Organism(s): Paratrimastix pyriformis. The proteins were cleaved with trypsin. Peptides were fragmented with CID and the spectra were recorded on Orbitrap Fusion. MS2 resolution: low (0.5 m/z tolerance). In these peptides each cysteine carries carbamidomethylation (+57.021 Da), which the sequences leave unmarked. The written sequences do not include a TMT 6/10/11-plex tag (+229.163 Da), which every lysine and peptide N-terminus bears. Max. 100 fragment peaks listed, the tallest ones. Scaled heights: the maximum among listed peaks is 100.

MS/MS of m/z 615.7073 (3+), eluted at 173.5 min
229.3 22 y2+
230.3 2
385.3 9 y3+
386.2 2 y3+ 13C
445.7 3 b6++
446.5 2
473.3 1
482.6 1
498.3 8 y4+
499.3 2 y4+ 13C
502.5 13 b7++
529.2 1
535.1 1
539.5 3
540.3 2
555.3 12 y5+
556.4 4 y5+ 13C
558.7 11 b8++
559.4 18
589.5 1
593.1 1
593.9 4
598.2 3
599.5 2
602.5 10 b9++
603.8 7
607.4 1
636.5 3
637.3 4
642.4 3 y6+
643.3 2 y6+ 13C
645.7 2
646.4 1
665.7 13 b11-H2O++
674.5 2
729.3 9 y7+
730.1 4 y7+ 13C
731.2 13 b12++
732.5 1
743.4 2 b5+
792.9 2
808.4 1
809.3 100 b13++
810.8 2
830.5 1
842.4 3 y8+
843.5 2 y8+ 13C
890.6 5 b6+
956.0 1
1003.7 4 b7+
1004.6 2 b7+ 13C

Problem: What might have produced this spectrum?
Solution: {"SVLVDFLISSGIRPL": 0.99}

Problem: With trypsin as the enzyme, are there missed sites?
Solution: None present.

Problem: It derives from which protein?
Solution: inositol-3-phosphate synthase (PAPYR_1227, A0ABQ8USF5), residues 312 to 326.

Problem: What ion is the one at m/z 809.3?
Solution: The annotation at m/z 809.3 is b13++, which stands for the first 13 residues (SVLVDFLISSGIR), charge 2+.

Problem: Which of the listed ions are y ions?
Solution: y2, y3, y4, y5, y6, y7 and y8.